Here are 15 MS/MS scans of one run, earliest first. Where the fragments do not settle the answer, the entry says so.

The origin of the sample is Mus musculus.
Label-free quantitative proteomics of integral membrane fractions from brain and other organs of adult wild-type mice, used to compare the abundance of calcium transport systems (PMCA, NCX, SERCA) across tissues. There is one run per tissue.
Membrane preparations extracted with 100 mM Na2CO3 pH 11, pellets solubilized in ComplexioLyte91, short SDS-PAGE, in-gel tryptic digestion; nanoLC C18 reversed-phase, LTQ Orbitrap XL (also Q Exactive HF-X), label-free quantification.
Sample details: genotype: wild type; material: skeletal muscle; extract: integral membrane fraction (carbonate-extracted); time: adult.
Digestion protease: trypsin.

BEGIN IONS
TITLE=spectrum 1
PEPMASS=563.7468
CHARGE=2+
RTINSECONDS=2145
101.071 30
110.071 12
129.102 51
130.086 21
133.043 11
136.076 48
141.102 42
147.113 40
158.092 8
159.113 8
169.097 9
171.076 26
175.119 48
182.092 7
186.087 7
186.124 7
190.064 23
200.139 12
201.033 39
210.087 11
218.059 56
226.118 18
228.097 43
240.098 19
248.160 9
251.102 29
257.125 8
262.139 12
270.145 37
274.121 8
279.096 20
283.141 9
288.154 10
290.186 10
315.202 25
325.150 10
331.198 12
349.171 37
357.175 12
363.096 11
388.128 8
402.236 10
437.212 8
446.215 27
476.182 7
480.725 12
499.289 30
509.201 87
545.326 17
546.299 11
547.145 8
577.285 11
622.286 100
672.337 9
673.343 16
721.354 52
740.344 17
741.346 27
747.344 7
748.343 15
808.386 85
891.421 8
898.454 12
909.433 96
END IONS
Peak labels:
- 147.11: y1
- 262.14: y2
- 349.17: y3
- 509.20: y4
- 622.29: y5
- 721.35: y6
- 808.39: y7
- 909.43: y8
- 218.06: b2
- 129.10: y1-H2O
- 130.09: y1-NH3
- 891.42: y8-H2O
- 446.22: y8-H2O²⁺
- 388.13: b4-H2O
- 190.06: a2
- 270.15: internal TSV-H2O
- 274.12: internal IC(cam)
- 288.15: internal TSV
- 363.10: internal C(cam)SD
- 476.18: internal IC(cam)SD
- 133.04: C(cam) immonium
Assignment: GC(cam)TSVIC(cam)SDK (99%)
Mass error: -0.4 ppm | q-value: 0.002

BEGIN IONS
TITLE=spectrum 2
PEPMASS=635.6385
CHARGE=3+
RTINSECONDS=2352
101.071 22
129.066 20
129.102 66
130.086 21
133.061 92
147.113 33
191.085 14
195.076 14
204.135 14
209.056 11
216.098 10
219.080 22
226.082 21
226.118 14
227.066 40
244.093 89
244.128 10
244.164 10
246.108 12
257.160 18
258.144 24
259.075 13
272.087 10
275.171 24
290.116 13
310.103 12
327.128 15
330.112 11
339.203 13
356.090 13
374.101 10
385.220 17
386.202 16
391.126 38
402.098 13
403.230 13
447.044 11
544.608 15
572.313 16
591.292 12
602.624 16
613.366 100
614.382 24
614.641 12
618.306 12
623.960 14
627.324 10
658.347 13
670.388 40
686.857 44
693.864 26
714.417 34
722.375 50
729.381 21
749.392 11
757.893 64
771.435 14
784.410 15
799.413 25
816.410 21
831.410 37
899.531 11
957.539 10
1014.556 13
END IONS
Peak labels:
- 147.11: y1
- 275.17: y2
- 403.23: y3
- 613.37: y5
- 714.42: y6
- 899.53: y7
- 1014.56: y8
- 686.86: y11²⁺
- 722.38: y12²⁺
- 757.89: y13²⁺
- 831.41: y14²⁺
- 244.09: b2
- 391.13: b3
- 129.10: y1-H2O
- 130.09: y1-NH3
- 257.16: y2-H2O
- 258.14: y2-NH3
- 385.22: y3-H2O
- 386.20: y3-NH3
- 627.32: y10-H2O²⁺
- 799.41: y14-CH4SO²⁺
- 226.08: b2-H2O
- 227.07: b2-NH3
- 327.13: b3-CH4SO
- 374.10: b3-NH3
- 216.10: a2
- 191.09: internal M(ox)A-CO
- 219.08: internal M(ox)A
- 226.12: internal AAT-H2O
- 244.13: internal AAT
- 290.12: internal M(ox)AA
- 339.20: internal PLQ
- 101.07: Q immonium
Assignment: DQM(ox)AATEQDK(cam)TPLQQK (65%)

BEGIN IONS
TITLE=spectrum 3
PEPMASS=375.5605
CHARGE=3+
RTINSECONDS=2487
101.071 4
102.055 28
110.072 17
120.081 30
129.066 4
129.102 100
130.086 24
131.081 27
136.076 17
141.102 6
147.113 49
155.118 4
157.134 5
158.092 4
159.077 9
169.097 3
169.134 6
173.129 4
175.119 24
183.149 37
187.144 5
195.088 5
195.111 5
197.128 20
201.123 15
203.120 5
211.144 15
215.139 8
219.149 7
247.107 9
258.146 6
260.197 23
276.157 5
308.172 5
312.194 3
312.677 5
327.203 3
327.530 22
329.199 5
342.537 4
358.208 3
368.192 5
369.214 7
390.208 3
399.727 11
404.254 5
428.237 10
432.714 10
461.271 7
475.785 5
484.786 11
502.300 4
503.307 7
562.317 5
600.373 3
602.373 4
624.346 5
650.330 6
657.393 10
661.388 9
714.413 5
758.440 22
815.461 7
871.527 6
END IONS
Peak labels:
- 147.11: y1
- 276.16: y2
- 461.27: y3
- 657.39: y5
- 329.20: y5²⁺
- 714.41: y6
- 815.46: y7
- 342.54: y9³⁺
- 197.13: b2
- 129.10: y1-H2O
- 130.09: y1-NH3
- 258.15: y2-H2O
- 169.13: a2
- 312.19: internal PLT
- 369.21: internal PLTG
- 102.06: E immonium
Assignment: VPLTGPVK(cam)EK (60%); alternatively (cam)-VPLTGPVKEK (15%)

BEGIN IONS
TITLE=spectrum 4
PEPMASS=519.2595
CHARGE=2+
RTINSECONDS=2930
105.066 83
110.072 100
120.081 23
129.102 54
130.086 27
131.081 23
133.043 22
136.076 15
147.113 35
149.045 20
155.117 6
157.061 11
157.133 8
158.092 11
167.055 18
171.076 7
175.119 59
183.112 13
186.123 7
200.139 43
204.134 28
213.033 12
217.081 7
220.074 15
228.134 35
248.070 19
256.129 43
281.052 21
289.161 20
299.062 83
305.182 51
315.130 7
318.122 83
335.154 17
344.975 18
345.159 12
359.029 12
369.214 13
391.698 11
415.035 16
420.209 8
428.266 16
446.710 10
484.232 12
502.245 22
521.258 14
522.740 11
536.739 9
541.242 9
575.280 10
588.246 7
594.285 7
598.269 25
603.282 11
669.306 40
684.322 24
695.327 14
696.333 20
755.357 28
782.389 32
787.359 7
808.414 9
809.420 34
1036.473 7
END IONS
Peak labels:
- 175.12: y1
- 289.16: y2
- 541.24: y4
- 598.27: y5
- 669.31: y6
- 335.15: y6²⁺
- 782.39: y7
- 391.70: y7²⁺
- 157.06: b2
- 256.13: b3
- 369.21: b4
- 158.09: y1-NH3
- 228.13: a3
- 110.07: H immonium
Assignment: (fo)-AGVLAGHDNR (80%)

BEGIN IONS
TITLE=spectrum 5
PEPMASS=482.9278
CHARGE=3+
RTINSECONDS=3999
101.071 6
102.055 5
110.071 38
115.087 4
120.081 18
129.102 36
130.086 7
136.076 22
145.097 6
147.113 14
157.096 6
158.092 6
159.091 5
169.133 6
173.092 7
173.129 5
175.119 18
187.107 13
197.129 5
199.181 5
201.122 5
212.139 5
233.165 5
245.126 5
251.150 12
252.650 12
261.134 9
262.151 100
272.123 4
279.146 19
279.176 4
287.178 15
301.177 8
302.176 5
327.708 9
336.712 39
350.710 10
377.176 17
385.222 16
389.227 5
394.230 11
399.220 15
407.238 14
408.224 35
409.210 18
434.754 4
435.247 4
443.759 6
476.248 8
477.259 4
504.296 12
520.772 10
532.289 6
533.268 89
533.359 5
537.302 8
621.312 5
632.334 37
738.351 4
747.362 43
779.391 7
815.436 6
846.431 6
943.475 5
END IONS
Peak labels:
- 175.12: y1
- 262.15: y2
- 377.18: y3
- 476.25: y4
- 533.27: y5
- 632.33: y6
- 747.36: y7
- 846.43: y8
- 943.48: y9
- 520.77: y10²⁺
- 279.15: b2
- 407.24: b3
- 504.30: b4
- 252.65: b4²⁺
- 301.18: b5²⁺
- 350.71: b6²⁺
- 815.44: b7
- 408.22: b7²⁺
- 158.09: y1-NH3
- 245.13: y2-NH3
- 261.13: b2-H2O
- 389.23: b3-H2O
- 399.22: b7-H2O²⁺
- 251.15: a2
- 129.10: internal VG-CO
- 157.10: internal VG
- 169.13: internal PV-CO
- 197.13: internal PV
- 272.12: internal DVG
- 409.21: internal PPVD
- 110.07: H immonium
Assignment: (fo)-LHKPPVDVGVDSR (85%)
Mass error: -0.8 ppm | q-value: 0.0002 | Organism: Mus musculus

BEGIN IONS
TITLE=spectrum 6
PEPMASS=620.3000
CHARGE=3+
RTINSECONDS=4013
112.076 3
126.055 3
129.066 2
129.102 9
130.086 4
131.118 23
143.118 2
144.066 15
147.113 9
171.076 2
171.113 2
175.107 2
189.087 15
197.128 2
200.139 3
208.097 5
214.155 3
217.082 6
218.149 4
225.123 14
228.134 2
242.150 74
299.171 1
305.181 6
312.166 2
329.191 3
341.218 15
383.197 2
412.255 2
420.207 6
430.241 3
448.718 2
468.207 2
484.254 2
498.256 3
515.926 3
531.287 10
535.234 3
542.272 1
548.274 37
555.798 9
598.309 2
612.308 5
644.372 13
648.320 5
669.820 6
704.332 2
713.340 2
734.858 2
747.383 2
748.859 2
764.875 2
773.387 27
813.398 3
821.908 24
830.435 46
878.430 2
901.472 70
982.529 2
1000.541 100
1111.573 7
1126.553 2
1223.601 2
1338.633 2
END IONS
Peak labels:
- 147.11: y1
- 218.15: y2
- 305.18: y3
- 420.21: y4
- 535.23: y5
- 648.32: y6
- 747.38: y7
- 878.43: y8
- 773.39: y13²⁺
- 515.93: y13³⁺
- 821.91: y14²⁺
- 548.27: y14³⁺
- 217.08: b2
- 129.10: y1-H2O
- 130.09: y1-NH3
- 200.14: y2-H2O
- 764.88: y13-NH3²⁺
- 813.40: y14-NH3²⁺
- 189.09: a2
Assignment: DTPPK(fo)REEMVLDDSAK (85%)
Mass error: +0.2 ppm | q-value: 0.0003 | Organism: Mus musculus

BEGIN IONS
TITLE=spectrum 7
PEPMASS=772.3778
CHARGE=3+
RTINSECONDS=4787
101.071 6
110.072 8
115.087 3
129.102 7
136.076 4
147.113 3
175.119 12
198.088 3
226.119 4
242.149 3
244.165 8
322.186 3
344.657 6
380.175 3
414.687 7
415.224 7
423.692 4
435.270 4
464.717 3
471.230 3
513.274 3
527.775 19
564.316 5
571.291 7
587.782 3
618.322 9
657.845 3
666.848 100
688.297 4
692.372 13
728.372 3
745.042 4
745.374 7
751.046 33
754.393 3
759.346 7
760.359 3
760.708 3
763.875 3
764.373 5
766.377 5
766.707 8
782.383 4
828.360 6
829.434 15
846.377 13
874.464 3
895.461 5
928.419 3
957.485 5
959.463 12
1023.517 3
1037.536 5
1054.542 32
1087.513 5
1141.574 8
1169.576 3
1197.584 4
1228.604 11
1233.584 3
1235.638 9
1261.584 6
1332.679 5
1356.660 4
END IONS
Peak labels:
- 175.12: y1
- 322.19: y2
- 435.27: y3
- 564.32: y4
- 692.37: y5
- 829.43: y6
- 415.22: y6²⁺
- 957.49: y7
- 1054.54: y8
- 527.78: y8²⁺
- 1141.57: y9
- 571.29: y9²⁺
- 1228.60: y10
- 1356.66: y11
- 344.66: b5²⁺
- 759.35: b6
- 380.18: b6²⁺
- 846.38: b7
- 423.69: b7²⁺
- 959.46: b8
- 1087.51: b9
- 587.78: b10²⁺
- 1261.58: b11
- 782.38: b7-CH4SO
- 828.36: b7-H2O
- 414.69: b7-H2O²⁺
- 895.46: b8-CH4SO
- 471.23: b8-H2O²⁺
- 1023.52: b9-CH4SO
- 1197.58: b11-CH4SO
- 1233.58: a11
- 751.05: p-CH4SO³⁺
- 766.38: p-H2O³⁺
- 766.71: p-NH3³⁺
- 226.12: internal PQ
- 242.15: internal LQ
- 101.07: Q immonium
- 110.07: H immonium
Assignment: (fo)-IRENM(ox)ASLQSSPQHQELFR (85%)
Mass error: -0.4 ppm | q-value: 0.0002 | Organism: Mus musculus

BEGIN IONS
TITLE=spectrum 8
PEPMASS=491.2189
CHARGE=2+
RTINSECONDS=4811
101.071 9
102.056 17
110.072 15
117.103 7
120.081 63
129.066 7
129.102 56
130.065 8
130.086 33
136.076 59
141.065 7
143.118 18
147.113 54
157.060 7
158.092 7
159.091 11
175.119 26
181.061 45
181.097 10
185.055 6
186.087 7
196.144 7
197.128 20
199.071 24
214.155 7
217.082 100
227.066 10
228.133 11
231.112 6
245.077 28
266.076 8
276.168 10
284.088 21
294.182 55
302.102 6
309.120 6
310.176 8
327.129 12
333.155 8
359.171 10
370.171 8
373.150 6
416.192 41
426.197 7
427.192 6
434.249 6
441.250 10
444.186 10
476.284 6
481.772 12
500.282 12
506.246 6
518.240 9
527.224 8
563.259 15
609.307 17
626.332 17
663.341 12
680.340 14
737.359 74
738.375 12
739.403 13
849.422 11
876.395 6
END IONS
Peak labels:
- 147.11: y1
- 294.18: y2
- 441.25: y3
- 609.31: y5
- 680.34: y6
- 737.36: y7
- 245.08: b2
- 302.10: b3
- 129.10: y1-H2O
- 130.09: y1-NH3
- 227.07: b2-H2O
- 284.09: b3-H2O
- 217.08: a2
- 101.07: internal GA-CO
- 129.07: internal GA
- 102.06: E immonium
- 120.08: F immonium
Assignment: DEGAN(-nh3)AFFK (65%)

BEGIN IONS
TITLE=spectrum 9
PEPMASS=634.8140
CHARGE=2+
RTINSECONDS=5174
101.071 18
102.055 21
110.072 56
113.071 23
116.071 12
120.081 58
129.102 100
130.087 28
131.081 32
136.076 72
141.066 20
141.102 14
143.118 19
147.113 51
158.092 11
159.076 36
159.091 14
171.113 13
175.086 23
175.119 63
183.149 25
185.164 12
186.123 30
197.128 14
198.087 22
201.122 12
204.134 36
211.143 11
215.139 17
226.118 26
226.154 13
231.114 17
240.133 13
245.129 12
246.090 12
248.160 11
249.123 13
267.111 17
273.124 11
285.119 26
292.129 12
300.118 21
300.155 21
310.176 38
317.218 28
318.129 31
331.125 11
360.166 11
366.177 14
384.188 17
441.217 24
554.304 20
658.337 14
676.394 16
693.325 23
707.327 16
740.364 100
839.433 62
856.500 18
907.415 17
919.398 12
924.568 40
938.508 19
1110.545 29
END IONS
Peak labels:
- 147.11: y1
- 310.18: y2
- 441.22: y3
- 554.30: y4
- 740.36: y6
- 839.43: y7
- 938.51: y8
- 1110.55: y10
- 159.08: b2
- 331.13: b4
- 129.10: y1-H2O
- 130.09: y1-NH3
- 141.07: b2-H2O
- 198.09: b3-H2O
- 131.08: a2
- 300.16: internal GEL
- 102.06: E immonium
- 136.08: Y immonium
Assignment: GTGS(fo)VVGELMYK (90%)
Mass error: +1.3 ppm | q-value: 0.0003 | Organism: Mus musculus

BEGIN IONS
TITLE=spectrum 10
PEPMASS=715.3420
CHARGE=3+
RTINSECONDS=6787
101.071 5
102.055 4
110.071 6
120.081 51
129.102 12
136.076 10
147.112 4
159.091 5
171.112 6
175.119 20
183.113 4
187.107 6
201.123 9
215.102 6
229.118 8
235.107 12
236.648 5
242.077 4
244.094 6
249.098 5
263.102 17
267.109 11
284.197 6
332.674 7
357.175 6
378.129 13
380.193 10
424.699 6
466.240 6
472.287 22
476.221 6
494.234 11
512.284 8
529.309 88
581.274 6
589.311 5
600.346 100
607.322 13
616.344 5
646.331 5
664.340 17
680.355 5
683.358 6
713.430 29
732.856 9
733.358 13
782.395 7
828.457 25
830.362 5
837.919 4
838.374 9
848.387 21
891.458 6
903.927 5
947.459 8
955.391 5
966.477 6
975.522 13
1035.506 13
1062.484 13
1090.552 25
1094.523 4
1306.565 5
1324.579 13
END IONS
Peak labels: -
Assignment: unassigned

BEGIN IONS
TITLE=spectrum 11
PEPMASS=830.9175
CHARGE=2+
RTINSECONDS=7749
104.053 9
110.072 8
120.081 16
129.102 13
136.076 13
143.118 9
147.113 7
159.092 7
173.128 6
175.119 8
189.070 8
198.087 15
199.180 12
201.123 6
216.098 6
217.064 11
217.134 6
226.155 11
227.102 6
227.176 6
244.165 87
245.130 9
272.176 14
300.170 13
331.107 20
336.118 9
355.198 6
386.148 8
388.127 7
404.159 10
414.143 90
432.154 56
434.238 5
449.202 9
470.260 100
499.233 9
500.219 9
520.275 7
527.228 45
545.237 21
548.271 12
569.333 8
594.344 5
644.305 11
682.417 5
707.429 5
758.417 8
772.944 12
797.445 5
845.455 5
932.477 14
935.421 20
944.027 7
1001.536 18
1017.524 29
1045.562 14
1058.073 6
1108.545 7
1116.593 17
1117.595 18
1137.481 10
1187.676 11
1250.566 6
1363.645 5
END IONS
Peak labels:
- 147.11: y1
- 244.17: y2
- 470.26: y4
- 569.33: y5
- 682.42: y6
- 797.45: y7
- 1017.52: y9
- 1116.59: y10
- 217.06: b2
- 331.11: b3
- 432.15: b4
- 545.24: b5
- 644.31: b6
- 129.10: y1-H2O
- 226.16: y2-H2O
- 355.20: y3-H2O
- 414.14: b4-H2O
- 527.23: b5-H2O
- 189.07: a2
- 404.16: a4
- 198.09: internal NT-H2O
- 216.10: internal NT
- 227.10: internal PE
- 336.12: internal GYD
- 449.20: internal GYDL
- 104.05: M immonium
- 136.08: Y immonium
- 1117.60: y10+i
Assignment: (fo)-GMNTLVGYDLVPEPK (90%)
Mass error: +1.6 ppm | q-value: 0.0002 | Organism: Mus musculus

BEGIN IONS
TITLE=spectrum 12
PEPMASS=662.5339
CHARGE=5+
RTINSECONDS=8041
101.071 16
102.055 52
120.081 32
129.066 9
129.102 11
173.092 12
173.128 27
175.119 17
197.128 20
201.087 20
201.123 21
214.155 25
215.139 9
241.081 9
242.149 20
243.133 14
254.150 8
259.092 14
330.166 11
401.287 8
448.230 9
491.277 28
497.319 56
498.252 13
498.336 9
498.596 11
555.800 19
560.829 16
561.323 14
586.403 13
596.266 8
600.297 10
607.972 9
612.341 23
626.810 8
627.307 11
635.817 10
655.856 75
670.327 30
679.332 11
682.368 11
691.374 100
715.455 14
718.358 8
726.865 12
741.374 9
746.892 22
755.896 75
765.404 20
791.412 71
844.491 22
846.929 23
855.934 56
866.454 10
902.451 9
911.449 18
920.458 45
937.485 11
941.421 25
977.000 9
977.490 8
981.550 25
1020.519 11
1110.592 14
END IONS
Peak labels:
- 175.12: y1
- 401.29: y3
- 586.40: y5
- 844.49: y7
- 981.55: y8
- 491.28: y8²⁺
- 1110.59: y9
- 555.80: y9²⁺
- 612.34: y10²⁺
- 655.86: y11²⁺
- 691.37: y12²⁺
- 755.90: y13²⁺
- 791.41: y14²⁺
- 855.93: y15²⁺
- 920.46: y16²⁺
- 977.00: y17²⁺
- 243.13: b2
- 682.37: y12-H2O²⁺
- 746.89: y13-H2O²⁺
- 846.93: y15-H2O²⁺
- 911.45: y16-H2O²⁺
- 670.33: b12-NH3²⁺
- 726.87: b13-NH3²⁺
- 102.06: a1
- 215.14: a2
- 173.09: internal EA-CO
- 173.13: internal SL-CO
- 201.09: internal EA
- 201.12: internal SL
- 214.16: internal LQ-CO
- 241.08: internal EE-H2O
- 242.15: internal LQ
- 259.09: internal EE
- 330.17: internal SEL
- 101.07: Q immonium
Assignment: Q(deam)IEQEKSELQAALEEAEASLEHEEGKILR (35%); alternatively QIEQ(deam)EKSELQAALEEAEASLEHEEGKILR (25%); alternatively QIEQEKSELQ(deam)AALEEAEASLEHEEGKILR (25%)
Organism: Mus musculus

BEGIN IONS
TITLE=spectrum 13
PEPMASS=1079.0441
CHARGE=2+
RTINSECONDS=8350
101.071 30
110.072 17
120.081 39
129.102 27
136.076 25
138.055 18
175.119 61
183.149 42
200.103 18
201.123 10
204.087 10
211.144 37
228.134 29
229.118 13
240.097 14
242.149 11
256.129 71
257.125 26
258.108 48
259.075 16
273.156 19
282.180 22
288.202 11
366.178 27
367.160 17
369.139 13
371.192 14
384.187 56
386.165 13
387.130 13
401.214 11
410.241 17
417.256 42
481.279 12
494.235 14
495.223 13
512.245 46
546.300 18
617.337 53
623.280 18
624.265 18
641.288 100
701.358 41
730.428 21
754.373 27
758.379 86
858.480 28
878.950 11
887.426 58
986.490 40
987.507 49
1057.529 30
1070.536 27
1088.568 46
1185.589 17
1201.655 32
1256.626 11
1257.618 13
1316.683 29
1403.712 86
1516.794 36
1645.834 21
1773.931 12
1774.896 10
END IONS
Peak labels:
- 175.12: y1
- 417.26: y4
- 546.30: y5
- 617.34: y6
- 858.48: y8
- 1088.57: y10
- 1201.66: y11
- 1316.68: y12
- 1403.71: y13
- 1516.79: y14
- 1645.83: y15
- 256.13: b2
- 384.19: b3
- 512.25: b4
- 641.29: b5
- 754.37: b6
- 366.18: b3-H2O
- 367.16: b3-NH3
- 494.24: b4-H2O
- 495.22: b4-NH3
- 623.28: b5-H2O
- 624.27: b5-NH3
- 228.13: a2
- 1070.54: p-NH3²⁺
- 201.12: internal IS
- 229.12: internal DL
- 240.10: internal QE-H2O
- 242.15: internal LQ
- 257.13: internal QQ
- 258.11: internal QE
- 371.19: internal QEI
- 386.17: internal QQE
- 101.07: Q immonium
Assignment: (fo)-NLQQEISDLTEQIAEGGKR (80%)

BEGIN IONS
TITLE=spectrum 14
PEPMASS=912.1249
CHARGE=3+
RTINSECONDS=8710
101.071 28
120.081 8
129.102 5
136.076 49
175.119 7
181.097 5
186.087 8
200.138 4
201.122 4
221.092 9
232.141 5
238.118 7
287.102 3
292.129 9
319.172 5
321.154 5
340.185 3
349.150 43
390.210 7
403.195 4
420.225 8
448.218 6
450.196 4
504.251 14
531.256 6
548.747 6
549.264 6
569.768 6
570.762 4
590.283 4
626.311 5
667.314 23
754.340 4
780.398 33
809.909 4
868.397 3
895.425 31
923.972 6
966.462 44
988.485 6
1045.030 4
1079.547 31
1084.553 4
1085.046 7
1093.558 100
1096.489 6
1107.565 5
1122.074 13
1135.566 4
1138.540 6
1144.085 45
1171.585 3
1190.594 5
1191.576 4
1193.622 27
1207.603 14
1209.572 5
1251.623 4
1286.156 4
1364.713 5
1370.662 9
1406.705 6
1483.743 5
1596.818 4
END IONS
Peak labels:
- 175.12: y1
- 232.14: y2
- 319.17: y3
- 390.21: y4
- 504.25: y5
- 667.31: y6
- 780.40: y7
- 895.43: y8
- 966.46: y9
- 1079.55: y10
- 1207.60: y11
- 1370.66: y12
- 1483.74: y13
- 923.97: y16²⁺
- 988.49: y17²⁺
- 1045.03: y18²⁺
- 1093.56: y19²⁺
- 1144.09: y20²⁺
- 1193.62: y21²⁺
- 1286.16: y23²⁺
- 221.09: b2
- 349.15: b3
- 448.22: b4
- 549.26: b5
- 1138.54: b10
- 1251.62: b11
- 1364.71: b12
- 1084.55: y19-H2O²⁺
- 1085.05: y19-NH3²⁺
- 1135.57: y20-NH3²⁺
- 531.26: b5-H2O
- 321.15: a3
- 420.23: a4
- 186.09: internal GQ
- 201.12: internal VT
- 292.13: internal YQ
- 340.19: internal PLE
- 590.28: internal PLEID(na)
- 101.07: Q immonium
- 136.08: Y immonium
Assignment: YGQVTPLEIDILYQLADLYNASGR plus a sodium ion in place of a proton (+21.982 Da), site not determined (90%)
Organism: Mus musculus

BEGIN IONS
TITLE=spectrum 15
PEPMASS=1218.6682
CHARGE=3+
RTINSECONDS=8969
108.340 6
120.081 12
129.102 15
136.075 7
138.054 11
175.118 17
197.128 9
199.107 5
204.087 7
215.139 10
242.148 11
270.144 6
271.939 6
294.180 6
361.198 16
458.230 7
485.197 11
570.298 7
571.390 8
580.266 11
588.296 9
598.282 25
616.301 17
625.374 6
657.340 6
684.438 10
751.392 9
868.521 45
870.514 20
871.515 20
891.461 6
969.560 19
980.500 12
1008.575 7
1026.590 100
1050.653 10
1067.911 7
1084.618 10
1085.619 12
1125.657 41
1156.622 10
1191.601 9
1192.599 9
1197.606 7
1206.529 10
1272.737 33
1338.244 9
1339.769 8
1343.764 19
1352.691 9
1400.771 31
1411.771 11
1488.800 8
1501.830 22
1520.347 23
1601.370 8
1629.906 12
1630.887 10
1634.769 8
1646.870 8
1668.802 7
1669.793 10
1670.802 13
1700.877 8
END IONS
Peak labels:
- 175.12: y1
- 684.44: y6
- 870.51: y7
- 1084.62: y9
- 199.11: b2
- 270.14: b3
- 980.50: b10
- 1191.60: b12
- 242.15: a3
- 136.08: Y immonium
- 871.52: y7+i
- 1085.62: y9+i
- 1192.60: b12+i
Assignment: TPAPSPQTSLPNPITYLTKAYDLVVDWPVTLVR picked at isotope +1 (90%)
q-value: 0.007 | Organism: Mus musculus